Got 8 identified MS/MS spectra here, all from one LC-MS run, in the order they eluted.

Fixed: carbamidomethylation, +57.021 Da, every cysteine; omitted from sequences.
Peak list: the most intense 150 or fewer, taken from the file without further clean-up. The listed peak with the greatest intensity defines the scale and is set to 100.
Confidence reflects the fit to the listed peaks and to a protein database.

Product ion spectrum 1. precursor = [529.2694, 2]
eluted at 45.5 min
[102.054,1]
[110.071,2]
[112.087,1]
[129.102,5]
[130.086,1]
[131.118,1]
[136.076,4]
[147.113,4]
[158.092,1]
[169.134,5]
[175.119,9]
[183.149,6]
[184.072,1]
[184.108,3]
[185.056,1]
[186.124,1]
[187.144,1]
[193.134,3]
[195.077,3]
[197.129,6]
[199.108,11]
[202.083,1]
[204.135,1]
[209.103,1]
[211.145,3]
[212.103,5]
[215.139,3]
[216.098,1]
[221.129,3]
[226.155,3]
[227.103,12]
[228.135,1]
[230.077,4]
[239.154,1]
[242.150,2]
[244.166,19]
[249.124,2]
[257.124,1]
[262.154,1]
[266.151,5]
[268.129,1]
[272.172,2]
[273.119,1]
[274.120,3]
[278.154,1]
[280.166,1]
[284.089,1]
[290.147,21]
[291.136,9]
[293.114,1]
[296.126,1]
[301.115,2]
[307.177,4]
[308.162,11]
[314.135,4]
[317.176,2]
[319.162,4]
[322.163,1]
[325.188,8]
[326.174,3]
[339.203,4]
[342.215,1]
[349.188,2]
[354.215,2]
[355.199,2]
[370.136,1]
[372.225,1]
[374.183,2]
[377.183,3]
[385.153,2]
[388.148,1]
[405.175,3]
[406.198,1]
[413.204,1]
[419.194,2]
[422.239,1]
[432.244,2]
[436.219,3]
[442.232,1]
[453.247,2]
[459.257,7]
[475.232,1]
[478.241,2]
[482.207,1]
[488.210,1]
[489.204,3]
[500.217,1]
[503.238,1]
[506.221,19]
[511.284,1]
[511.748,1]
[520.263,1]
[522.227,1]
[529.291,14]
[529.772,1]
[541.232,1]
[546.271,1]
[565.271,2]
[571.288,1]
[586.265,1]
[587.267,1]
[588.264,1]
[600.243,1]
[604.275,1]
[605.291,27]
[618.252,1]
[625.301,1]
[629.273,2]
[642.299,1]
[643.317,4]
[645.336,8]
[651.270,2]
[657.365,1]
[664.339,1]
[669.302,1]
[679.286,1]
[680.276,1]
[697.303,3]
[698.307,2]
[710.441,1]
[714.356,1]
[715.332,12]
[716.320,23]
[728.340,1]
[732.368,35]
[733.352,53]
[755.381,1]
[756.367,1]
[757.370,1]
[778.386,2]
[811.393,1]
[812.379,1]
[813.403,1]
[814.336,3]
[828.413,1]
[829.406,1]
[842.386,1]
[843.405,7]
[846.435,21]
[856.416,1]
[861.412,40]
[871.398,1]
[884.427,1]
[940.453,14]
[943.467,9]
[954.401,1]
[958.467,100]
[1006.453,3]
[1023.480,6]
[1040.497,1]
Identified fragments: 147.113 = y1 +K, 244.166 = y2 +P, 372.225 = y3 +Q, 459.257 = y4 +S, 645.336 = y5 +W, 732.368 = y6 +S, 861.412 = y7 +E, 958.467 = y8 +P, 197.129 = b2 +VP, 326.174 = b3 +E, 413.204 = b4 +S, 129.102 = y1-H2O, 130.086 = y1-NH3, 226.155 = y2-H2O, 354.215 = y3-H2O, 355.199 = y3-NH3, 442.232 = y4-NH3, 221.129 = y4-H2O^2, 714.356 = y6-H2O, 843.405 = y7-H2O, 940.453 = y8-H2O, 308.162 = b3-H2O, 169.134 = a2, 520.263 = p-H2O^2, 199.108 = int(PE-CO), 216.098 = int(SQ), 227.103 = int(PE), 274.120 = int(SW), 296.126 = int(PES-H2O), 314.135 = int(PES), 500.217 = int(PESW), 102.054 = E immonium
Hits:
  VPESWSQPK	99%
Calculated monoisotopic mass: 1056.5240 Da
Bonds covered: 8 of 8

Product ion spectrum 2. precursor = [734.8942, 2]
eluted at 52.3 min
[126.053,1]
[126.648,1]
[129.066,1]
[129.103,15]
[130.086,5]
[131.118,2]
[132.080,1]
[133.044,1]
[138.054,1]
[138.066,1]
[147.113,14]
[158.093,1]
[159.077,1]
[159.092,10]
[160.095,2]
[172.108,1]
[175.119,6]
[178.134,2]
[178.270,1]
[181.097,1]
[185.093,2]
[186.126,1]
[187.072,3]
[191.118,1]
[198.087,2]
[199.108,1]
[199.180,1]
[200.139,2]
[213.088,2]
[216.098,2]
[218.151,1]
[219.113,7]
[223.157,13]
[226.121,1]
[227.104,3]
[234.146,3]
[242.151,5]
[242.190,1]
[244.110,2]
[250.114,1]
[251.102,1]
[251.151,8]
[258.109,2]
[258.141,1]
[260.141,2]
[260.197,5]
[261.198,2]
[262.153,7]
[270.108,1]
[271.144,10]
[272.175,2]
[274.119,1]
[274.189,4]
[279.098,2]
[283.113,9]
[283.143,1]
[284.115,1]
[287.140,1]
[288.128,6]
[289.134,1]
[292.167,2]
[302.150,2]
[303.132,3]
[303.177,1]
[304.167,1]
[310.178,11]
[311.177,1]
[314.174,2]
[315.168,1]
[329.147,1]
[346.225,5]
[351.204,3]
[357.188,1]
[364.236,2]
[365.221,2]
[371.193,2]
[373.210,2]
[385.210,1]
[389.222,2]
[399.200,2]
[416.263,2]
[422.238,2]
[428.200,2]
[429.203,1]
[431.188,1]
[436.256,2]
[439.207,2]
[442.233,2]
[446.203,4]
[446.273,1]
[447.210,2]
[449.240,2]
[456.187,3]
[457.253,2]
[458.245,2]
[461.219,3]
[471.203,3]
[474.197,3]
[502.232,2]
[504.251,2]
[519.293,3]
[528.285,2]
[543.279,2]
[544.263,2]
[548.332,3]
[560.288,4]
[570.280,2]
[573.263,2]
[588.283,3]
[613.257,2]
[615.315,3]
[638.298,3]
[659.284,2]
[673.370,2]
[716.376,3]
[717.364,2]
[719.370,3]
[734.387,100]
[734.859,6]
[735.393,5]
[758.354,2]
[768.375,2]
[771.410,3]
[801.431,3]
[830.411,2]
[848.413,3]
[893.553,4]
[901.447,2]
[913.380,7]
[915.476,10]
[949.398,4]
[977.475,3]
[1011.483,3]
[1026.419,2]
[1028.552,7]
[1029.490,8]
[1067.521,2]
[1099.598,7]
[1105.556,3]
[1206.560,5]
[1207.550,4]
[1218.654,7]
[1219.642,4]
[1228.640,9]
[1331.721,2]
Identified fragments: 147.113 = y1 +K, 218.151 = y2 +A, 365.221 = y3 +F, 436.256 = y4 +A, 719.370 = y7 +GPE, 848.413 = y8 +E, 977.475 = y9 +E, 1105.556 = y10 +K, 1218.654 = y11 +L, 1331.721 = y12 +I, 251.151 = b2 +HI, 364.236 = b3 +L, 129.103 = y1-H2O, 130.086 = y1-NH3, 200.139 = y2-H2O, 830.411 = y8-H2O, 346.225 = b3-H2O, 223.157 = a2
Hits:
  HILKEEGPEAFAK	99%
Calculated monoisotopic mass: 1467.7722 Da
Bonds covered: 10 of 12

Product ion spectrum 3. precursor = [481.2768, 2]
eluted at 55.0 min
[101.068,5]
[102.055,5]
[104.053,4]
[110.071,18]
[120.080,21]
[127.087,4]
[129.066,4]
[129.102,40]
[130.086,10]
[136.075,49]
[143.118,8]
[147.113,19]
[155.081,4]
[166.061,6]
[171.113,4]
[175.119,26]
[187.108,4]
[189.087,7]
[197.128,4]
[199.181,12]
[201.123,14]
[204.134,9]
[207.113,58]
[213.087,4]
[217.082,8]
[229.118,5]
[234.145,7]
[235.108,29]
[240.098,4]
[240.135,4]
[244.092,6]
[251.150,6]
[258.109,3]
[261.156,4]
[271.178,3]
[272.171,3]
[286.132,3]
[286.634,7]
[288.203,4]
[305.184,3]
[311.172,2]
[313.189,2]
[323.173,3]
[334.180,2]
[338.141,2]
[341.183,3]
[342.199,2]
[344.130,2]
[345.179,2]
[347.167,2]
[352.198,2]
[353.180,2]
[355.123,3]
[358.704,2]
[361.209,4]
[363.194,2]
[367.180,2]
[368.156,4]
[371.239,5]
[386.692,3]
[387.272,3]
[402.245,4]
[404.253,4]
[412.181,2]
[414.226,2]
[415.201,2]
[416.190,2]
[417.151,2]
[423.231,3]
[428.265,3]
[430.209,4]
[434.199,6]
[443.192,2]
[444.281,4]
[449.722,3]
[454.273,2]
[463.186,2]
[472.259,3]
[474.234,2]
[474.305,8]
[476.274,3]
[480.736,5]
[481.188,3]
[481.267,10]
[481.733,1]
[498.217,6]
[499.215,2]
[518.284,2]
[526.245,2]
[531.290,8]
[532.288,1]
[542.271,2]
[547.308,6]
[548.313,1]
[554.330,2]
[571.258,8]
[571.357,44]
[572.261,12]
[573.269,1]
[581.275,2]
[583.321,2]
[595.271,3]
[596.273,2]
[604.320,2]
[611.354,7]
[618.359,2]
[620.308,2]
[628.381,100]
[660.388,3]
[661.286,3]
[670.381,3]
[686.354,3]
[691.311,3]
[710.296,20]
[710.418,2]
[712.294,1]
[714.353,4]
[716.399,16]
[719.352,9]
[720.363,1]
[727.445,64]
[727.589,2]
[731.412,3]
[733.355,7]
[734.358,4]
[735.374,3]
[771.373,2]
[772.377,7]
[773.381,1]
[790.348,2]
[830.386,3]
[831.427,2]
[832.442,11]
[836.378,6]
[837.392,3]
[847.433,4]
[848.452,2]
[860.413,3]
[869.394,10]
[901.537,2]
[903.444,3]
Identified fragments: 175.119 = y1 +R, 288.203 = y2 +I, 387.272 = y3 +V, 474.305 = y4 +S, 571.357 = y5 +P, 628.381 = y6 +G, 727.445 = y7 +V, 235.108 = b2 +AY, 334.180 = b3 +V, 271.178 = y2-NH3, 554.330 = y5-NH3, 611.354 = y6-NH3, 710.418 = y7-NH3, 207.113 = a2, 127.087 = int(GP-CO), 155.081 = int(GP), 187.108 = int(SV), 341.183 = int(VGPS), 136.075 = Y immonium
Hits:
  AYVGPSVIR	99%
Calculated monoisotopic mass: 960.5393 Da
Bonds covered: 7 of 8

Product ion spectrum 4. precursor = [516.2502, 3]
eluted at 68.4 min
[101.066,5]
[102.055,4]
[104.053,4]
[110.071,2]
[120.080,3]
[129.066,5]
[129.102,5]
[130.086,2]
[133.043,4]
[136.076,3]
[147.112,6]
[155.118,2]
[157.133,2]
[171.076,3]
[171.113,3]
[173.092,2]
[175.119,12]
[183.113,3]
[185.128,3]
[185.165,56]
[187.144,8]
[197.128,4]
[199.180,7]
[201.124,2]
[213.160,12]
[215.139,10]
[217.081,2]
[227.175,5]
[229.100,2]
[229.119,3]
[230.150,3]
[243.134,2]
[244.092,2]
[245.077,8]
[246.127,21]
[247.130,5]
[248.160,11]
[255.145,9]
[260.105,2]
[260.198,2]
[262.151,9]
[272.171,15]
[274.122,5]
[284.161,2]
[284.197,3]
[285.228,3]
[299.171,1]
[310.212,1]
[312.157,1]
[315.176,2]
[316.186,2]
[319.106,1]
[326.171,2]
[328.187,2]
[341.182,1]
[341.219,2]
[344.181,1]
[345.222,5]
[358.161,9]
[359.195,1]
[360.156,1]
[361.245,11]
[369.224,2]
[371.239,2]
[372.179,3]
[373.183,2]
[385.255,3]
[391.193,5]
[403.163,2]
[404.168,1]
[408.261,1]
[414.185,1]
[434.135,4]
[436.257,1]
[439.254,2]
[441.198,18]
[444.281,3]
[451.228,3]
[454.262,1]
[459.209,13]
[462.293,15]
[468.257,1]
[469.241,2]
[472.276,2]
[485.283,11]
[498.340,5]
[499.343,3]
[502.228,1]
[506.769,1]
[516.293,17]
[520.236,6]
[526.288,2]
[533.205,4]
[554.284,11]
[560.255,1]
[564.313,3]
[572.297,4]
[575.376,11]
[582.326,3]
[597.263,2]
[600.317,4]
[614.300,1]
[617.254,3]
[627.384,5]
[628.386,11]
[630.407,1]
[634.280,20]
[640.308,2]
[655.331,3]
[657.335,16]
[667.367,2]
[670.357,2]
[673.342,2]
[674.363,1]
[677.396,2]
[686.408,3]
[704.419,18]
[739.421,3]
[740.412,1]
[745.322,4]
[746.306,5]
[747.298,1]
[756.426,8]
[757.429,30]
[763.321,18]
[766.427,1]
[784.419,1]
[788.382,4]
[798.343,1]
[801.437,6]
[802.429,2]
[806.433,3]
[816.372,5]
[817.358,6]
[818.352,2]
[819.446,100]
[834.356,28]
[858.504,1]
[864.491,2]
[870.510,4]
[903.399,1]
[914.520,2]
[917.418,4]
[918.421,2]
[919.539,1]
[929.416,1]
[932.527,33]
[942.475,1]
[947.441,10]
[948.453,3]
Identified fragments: 175.119 = y1 +R, 272.171 = y2 +P, 371.239 = y3 +V, 485.283 = y4 +N, 600.317 = y5 +D, 657.335 = y6 +G, 788.382 = y7 +M, 903.399 = y8 +D, 227.175 = b2 +LI, 947.441 = b9, 255.145 = y2-NH3, 640.308 = y6-NH3, 468.257 = b4-H2O, 929.416 = b9-H2O, 199.180 = a2, 104.053 = M immonium, 133.043 = C(cam) immonium
Hits:
  LIVCGTDMGDNVPR	90%
Calculated monoisotopic mass: 1545.7279 Da
Bonds covered: 9 of 13
Probably co-isolated: VLDELTLTK (2+), giving 147.112 = y1, 213.160 = b2, 248.160 = y2, 328.187 = b3, 361.245 = y3, 462.293 = y4, 575.376 = y5, 704.419 = y6, 819.446 = y7, 932.527 = y8

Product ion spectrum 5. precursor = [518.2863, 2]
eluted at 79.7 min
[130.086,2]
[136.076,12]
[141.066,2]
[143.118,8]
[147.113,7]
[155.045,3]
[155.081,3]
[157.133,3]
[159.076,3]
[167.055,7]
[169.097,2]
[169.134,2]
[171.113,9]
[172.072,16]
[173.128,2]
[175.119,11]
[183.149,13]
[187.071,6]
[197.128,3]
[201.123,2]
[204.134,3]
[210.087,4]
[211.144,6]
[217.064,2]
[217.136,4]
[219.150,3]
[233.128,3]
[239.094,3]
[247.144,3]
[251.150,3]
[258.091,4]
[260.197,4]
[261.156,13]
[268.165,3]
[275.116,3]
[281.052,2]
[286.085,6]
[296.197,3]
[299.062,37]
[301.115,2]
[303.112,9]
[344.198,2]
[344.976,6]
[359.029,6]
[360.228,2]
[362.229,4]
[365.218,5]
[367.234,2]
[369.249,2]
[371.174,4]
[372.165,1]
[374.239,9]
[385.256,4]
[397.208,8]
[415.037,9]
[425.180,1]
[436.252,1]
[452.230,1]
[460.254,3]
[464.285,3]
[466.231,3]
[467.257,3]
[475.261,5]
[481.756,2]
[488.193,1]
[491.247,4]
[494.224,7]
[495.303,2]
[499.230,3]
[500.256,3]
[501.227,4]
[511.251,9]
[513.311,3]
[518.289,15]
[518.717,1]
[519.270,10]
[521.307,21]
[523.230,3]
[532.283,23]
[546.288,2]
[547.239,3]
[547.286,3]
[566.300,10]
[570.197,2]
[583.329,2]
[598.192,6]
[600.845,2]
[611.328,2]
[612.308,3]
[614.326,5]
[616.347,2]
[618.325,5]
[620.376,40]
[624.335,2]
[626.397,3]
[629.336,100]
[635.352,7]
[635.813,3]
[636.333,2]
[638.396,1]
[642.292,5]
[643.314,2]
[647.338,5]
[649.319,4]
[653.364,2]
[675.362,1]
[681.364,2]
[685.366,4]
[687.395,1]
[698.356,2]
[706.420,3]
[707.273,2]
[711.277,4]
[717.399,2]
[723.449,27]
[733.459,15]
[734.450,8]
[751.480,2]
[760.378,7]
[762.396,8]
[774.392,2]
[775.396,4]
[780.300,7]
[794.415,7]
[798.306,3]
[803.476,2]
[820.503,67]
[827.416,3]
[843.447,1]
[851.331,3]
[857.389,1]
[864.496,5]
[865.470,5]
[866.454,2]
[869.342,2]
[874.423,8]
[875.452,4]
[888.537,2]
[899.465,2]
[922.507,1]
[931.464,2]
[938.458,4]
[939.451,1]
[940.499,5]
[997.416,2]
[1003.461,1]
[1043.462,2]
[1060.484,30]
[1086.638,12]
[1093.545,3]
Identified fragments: 147.113 = y1 +K, 204.134 = y2 +G, 261.156 = y3 +G, 374.239 = y4 +L, 521.307 = y5 +F, 620.376 = y6 +V, 733.459 = y7 +I, 367.234 = y7^2, 864.496 = y8 +M, 172.072 = b2 +GN, 303.112 = b3 +M, 130.086 = y1-NH3, 155.045 = b2-NH3, 286.085 = b3-NH3, 275.116 = a3, 518.289 = p^2
Hits:
  GNMIVFLGGK	99%
Calculated monoisotopic mass: 1034.5583 Da
Bonds covered: 8 of 9

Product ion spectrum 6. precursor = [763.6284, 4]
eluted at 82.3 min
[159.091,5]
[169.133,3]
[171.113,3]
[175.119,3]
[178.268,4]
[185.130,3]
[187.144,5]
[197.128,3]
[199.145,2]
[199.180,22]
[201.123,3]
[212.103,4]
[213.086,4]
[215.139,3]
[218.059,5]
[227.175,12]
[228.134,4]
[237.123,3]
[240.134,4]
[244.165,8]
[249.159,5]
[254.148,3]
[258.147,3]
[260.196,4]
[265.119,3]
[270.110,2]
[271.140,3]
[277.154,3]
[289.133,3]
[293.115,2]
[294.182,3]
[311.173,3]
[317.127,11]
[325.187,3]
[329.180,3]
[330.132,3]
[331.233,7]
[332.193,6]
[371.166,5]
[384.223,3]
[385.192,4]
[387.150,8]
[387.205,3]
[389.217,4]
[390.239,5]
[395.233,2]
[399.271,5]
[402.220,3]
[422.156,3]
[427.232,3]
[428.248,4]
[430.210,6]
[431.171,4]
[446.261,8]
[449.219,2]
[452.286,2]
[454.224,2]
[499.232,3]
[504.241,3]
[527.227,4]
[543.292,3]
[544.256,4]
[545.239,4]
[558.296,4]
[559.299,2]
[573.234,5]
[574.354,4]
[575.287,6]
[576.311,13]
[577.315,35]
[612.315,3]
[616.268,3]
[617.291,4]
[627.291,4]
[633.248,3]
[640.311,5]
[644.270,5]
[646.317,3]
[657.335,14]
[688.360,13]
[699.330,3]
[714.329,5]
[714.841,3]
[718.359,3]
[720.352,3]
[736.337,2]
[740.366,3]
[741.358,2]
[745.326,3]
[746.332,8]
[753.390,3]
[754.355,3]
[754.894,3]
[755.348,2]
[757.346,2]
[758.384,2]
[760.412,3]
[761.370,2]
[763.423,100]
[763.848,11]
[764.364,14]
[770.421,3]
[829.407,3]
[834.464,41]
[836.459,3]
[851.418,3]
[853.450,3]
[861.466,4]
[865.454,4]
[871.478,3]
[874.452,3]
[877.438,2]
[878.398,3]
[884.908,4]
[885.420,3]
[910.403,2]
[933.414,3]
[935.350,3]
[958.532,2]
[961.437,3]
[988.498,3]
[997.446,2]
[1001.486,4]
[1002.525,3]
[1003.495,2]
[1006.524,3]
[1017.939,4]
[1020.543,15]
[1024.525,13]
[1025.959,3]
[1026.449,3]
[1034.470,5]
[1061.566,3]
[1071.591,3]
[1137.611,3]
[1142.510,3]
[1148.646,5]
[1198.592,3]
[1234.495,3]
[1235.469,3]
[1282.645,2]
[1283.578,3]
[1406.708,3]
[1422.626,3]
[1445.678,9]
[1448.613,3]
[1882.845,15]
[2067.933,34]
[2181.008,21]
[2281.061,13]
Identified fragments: 260.196 = y2 +IK, 331.233 = y3 +A, 446.261 = y4 +D, 574.354 = y5 +K, 834.464 = y7 +PY, 1020.543 = y8 +W, 1148.646 = y9 +K, 1406.708 = y11 +EE, 761.370 = y12^2 +D, 884.908 = y14^2 +SC, 1882.845 = y15 +N, 2067.933 = y17 +GQ, 1034.470 = y17^2, 2181.008 = y18 +L, 227.175 = b2 +IL, 387.205 = b3 +C, 543.292 = b5 +GV, 657.335 = b6 +N, 770.421 = b7 +I, 871.478 = b8 +T, 428.248 = y4-H2O, 1002.525 = y8-H2O, 933.414 = y15-NH3^2, 997.446 = y16-NH3^2, 1025.959 = y17-NH3^2, 640.311 = b6-NH3, 753.390 = b7-NH3, 853.450 = b8-H2O, 1024.525 = b10-NH3, 199.180 = a2, 171.113 = int(LG), 187.144 = int(IT-CO), 197.128 = int(IT-H2O), 215.139 = int(IT), 218.059 = int(CG), 228.134 = int(NI), 271.140 = int(GVN), 317.127 = int(CGV), 329.180 = int(NIT), 384.223 = int(GVNI), 389.217 = int(PYK), 430.210 = int(LCGV), 431.171 = int(CGVN), 504.241 = int(PYKD), 688.360 = int(PYKDAI), 159.091 = W immonium
Hits:
  ILCGVNITLGQNSCDEEKWPYKDAIK	99%
Calculated monoisotopic mass: 3050.4841 Da
Bonds covered: 18 of 25

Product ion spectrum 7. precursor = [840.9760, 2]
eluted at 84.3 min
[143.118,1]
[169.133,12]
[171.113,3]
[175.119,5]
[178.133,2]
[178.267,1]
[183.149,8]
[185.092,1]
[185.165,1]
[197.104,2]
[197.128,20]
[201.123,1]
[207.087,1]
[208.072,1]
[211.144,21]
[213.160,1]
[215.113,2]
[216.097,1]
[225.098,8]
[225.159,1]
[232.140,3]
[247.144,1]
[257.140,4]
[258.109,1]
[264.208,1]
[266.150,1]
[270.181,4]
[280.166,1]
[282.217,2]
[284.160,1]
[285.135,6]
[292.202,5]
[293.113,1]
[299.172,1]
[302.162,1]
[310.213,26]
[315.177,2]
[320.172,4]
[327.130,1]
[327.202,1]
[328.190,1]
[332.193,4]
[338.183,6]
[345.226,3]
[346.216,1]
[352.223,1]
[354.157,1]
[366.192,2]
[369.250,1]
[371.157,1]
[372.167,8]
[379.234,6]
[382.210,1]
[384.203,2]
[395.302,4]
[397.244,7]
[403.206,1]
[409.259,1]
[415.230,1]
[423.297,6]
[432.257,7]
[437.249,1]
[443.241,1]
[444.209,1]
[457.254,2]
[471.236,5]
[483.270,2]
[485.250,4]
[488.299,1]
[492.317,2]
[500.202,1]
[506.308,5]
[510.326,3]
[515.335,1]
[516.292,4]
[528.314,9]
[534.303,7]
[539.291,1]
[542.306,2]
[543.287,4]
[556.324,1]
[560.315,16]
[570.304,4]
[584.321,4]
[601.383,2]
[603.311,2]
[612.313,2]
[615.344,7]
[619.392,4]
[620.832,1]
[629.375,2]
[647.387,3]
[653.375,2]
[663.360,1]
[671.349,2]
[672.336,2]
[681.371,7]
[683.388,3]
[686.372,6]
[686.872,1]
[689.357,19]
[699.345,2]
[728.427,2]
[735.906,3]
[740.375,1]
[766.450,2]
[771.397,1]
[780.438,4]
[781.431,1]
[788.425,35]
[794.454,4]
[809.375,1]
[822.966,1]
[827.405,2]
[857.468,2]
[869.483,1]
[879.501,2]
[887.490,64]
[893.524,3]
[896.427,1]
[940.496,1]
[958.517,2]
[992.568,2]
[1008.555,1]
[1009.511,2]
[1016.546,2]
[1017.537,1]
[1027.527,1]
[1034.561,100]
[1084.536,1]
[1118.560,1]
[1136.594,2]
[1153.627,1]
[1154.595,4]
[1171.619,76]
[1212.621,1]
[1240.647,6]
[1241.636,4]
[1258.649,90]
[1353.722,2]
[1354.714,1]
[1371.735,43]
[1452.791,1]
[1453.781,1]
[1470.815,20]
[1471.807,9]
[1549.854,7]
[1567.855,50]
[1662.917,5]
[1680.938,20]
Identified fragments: 175.119 = y1 +R, 232.140 = y2 +G, 345.226 = y3 +L, 432.257 = y4 +S, 560.315 = y5 +Q, 689.357 = y6 +E, 788.425 = y7 +V, 887.490 = y8 +V, 1034.561 = y9 +F, 1171.619 = y10 +H, 1258.649 = y11 +S, 1371.735 = y12 +L, 686.372 = y12^2, 1470.815 = y13 +V, 735.906 = y13^2, 1567.855 = y14 +P, 211.144 = b2 +IP, 310.213 = b3 +V, 423.297 = b4 +L, 510.326 = b5 +S, 647.387 = b6 +H, 794.454 = b7 +F, 893.524 = b8 +V, 215.113 = y2-NH3, 415.230 = y4-NH3, 542.306 = y5-H2O, 543.287 = y5-NH3, 671.349 = y6-H2O, 672.336 = y6-NH3, 771.397 = y7-NH3, 869.483 = y8-H2O, 1016.546 = y9-H2O, 1154.595 = y10-NH3, 1240.647 = y11-H2O, 1353.722 = y12-H2O, 1452.791 = y13-H2O, 1453.781 = y13-NH3, 1549.854 = y14-H2O, 292.202 = b3-H2O, 492.317 = b5-H2O, 629.375 = b6-H2O, 183.149 = a2, 282.217 = a3, 395.302 = a4, 619.392 = a6, 1680.938 = p, 169.133 = int(PV-CO), 185.165 = int(VL-CO), 197.104 = int(SH-CO), 197.128 = int(PV), 201.123 = int(LS), 207.087 = int(SH-H2O), 213.160 = int(VL), 216.097 = int(QS), 225.098 = int(SH), 247.144 = int(FV), 257.140 = int(HF-CO), 258.109 = int(EQ), 285.135 = int(HF), 320.172 = int(LSH-H2O), 338.183 = int(LSH), 354.157 = int(SHF-H2O), 372.167 = int(SHF), 384.203 = int(HFV), 397.244 = int(PVLS), 437.249 = int(VLSH), 444.209 = int(VEQS), 471.236 = int(SHFV), 483.270 = int(HFVV), 485.250 = int(LSHF), 534.303 = int(PVLSH), 681.371 = int(PVLSHF), 686.872 = y12^2 M+1, 1354.714 = y12-H2O M+1, 1471.807 = y13 M+1
Hits:
  IPVLSHFVVEQSLGR	99%
Calculated monoisotopic mass: 1679.9359 Da
Bonds covered: 14 of 14
Probably co-isolated: GLVIGAYETPSGEECTELSPVGQK (3+), giving 171.113 = b2, 270.181 = b3, 332.193 = y3, 528.314 = y5, 615.344 = y6, 728.427 = y7, 857.468 = y8, 958.517 = y9

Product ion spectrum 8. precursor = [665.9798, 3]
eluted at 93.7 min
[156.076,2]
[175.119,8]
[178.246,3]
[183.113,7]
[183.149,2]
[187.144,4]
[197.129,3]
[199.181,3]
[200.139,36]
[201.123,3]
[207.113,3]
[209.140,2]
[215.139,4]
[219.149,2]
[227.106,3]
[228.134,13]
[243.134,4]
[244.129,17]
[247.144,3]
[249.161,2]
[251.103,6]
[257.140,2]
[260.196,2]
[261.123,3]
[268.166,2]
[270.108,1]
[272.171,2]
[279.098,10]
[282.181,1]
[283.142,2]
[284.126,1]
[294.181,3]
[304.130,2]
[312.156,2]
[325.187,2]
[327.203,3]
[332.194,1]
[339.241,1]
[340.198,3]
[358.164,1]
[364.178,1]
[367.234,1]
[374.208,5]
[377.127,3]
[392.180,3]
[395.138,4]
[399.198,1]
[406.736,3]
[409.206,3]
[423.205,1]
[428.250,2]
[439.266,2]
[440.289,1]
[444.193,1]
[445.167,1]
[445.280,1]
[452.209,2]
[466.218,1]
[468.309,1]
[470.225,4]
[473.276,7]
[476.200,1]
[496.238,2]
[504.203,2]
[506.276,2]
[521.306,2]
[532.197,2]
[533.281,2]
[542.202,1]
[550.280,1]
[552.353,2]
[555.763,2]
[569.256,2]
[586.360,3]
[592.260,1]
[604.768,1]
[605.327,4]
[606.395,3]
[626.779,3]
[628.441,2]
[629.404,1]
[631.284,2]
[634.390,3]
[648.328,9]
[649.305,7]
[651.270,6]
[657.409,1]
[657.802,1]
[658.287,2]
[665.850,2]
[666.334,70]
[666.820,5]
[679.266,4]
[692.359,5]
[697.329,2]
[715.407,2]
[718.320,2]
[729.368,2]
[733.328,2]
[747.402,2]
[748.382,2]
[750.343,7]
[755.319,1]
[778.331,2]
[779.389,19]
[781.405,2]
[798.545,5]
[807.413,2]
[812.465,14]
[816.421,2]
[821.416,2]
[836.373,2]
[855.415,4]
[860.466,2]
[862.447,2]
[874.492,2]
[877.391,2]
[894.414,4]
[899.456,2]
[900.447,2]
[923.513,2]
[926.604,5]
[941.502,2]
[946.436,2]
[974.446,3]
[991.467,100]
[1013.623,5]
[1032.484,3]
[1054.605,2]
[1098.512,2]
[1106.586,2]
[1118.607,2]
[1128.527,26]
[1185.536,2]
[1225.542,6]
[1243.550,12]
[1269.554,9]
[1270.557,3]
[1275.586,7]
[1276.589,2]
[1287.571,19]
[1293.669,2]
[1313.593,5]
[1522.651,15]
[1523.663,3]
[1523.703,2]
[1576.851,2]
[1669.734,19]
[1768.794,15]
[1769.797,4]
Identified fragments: 175.119 = y1 +R, 506.276 = y4 +SMI, 779.389 = y6 +IC, 894.414 = y7 +D, 991.467 = y8 +P, 496.238 = y8^2, 1128.527 = y9 +H, 1275.586 = y10 +F, 718.320 = y11^2 +C, 1522.651 = y12 +S, 1669.734 = y13 +F, 1768.794 = y14 +V, 228.134 = b2 +NI, 327.203 = b3 +V, 877.391 = y7-NH3, 974.446 = y8-NH3, 555.763 = y9-H2O^2, 1313.593 = b11-NH3, 200.139 = a2, 219.149 = int(VF-CO), 247.144 = int(VF), 377.127 = int(FSC-H2O), 395.138 = int(FSC), 445.167 = int(CFH), 532.197 = int(SCFH), 542.202 = int(FSCF), 1276.589 = y10 M+1, 1523.663 = y12 M+1, 1769.797 = y14 M+1
Hits:
  NIVFSCFHPDICSMIR	99%
Calculated monoisotopic mass: 1994.9165 Da
Bonds covered: 11 of 15

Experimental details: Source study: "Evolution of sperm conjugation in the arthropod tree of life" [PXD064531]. Spermatostyles microdissected from seminal vesicles, sperm removed, solubilised in Laemmli buffer, separated by SDS-PAGE into 4 slices, in-gel trypsin digestion; nanoLC C18 90 min gradient on Orbitrap Fusion Lumos, data-dependent top-20 CID MS/MS. Sample conditions: organism: Cuerna striata; material: spermatostyles (pooled from several males); extract: SDS-PAGE gel slice, in-gel tryptic digest; fraction: gel slice 2. Digested with trypsin. Tandem mass spectra were obtained on Orbitrap Fusion Lumos.